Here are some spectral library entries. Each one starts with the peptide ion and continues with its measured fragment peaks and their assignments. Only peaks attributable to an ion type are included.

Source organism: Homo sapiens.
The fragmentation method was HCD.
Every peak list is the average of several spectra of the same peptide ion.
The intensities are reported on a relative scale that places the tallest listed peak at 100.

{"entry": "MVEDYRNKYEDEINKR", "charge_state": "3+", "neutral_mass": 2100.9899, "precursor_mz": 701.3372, "masses": [175.119, 201.123, 203.121, 228.135, 229.118, 231.117, 243.144, 303.213, 400.230, 417.256, 530.342, 533.759, 562.310, 591.274, 600.280, 657.658, 659.384, 732.879, 774.410, 805.403, 805.901, 814.411, 863.411, 871.925, 885.445, 903.450, 927.445, 927.938, 936.448, 977.470, 985.981, 1036.484, 1066.520, 1308.641], "heights": [33, 7, 100, 3, 3, 20, 4, 2, 3, 5, 11, 2, 5, 4, 3, 4, 23, 3, 18, 3, 10, 58, 4, 14, 2, 17, 11, 18, 57, 5, 27, 5, 11, 2], "annotation": ["y1", "internal-VE-CO", "a2", "internal-IN", "internal-VE", "b2", "internal-NK", "y2", "y3-NH3", "y3", "y4", "y8++", "internal-YRNK", "b9-H2O++", "b9++", "y15+++", "y5", "y11++", "y6", "y12-H2O++", "y12-NH3++", "y12++", "y13-NH3++", "y13++", "y7-H2O", "y7", "y14-H2O++", "y14-NH3++", "y14++", "y15-NH3++", "y15++", "b8", "y8", "y10"]}
Conf.: 0.99

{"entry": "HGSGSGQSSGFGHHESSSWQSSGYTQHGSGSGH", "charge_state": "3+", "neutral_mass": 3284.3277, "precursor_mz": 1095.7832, "masses": [156.077, 167.092, 195.087, 213.098, 282.119, 300.130, 339.140, 357.151, 426.172, 444.183, 465.182, 483.194, 501.204, 592.249, 611.253, 638.264, 660.775, 716.291, 725.299, 749.298, 768.812, 812.326, 842.342, 867.370, 989.402, 1012.911, 1013.416, 1030.432, 1046.429, 1051.928, 1087.456, 1089.780, 1090.109, 1155.487, 1165.475, 1174.485, 1183.483, 1251.507, 1261.516, 1316.037, 1320.536, 1372.553, 1393.572, 1537.616, 1546.127, 1546.618, 1557.131, 1566.127, 1574.636, 1836.746, 1965.790], "heights": [48, 18, 100, 20, 21, 6, 7, 16, 10, 20, 12, 23, 100, 8, 16, 81, 14, 10, 34, 27, 10, 9, 8, 39, 19, 17, 32, 10, 33, 18, 29, 22, 54, 15, 7, 30, 54, 10, 61, 9, 10, 16, 10, 11, 8, 21, 5, 19, 10, 18, 6], "annotation": ["y1", "a2", "b2", "y2", "b3", "y3", "b4", "y4", "b5", "y5", "b6-H2O", "b6", "y6", "b13++", "b7", "y7", "b14++", "b15-H2O++", "b15++", "y8-NH3", "b16++", "b17++", "b10", "y9", "b11", "b20++", "b20++ iso1", "y10", "b12", "y20++", "y11", "parent-H2O+++", "parent-NH3+++", "a13", "b13-H2O", "y12", "b13", "b25-H2O++", "y13", "b26-NH3++", "b14", "y14-NH3", "y27-NH3++", "y31-NH3++", "y31++", "y31++ iso1", "b32-NH3++", "y32-NH3++", "y32++", "y18", "y19"]}
Conf.: 0.99

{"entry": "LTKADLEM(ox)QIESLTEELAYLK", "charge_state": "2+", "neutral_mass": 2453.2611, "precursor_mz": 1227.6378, "masses": [101.071, 129.102, 147.112, 260.196, 389.185, 390.168, 423.259, 494.296, 607.380, 736.421, 865.463, 966.511, 1079.596, 1166.627, 1295.670, 1296.671], "heights": [16, 10, 23, 74, 19, 27, 100, 74, 33, 30, 31, 71, 14, 68, 54, 61], "annotation": ["Imm-Q", "y1-H2O", "y1", "y2", "internal-M(ox)QI", "internal-LEM(ox)", "y3", "y4", "y5", "y6", "y7", "y8", "y9", "y10", "y11", "y11 iso1"]}
Conf.: 0.99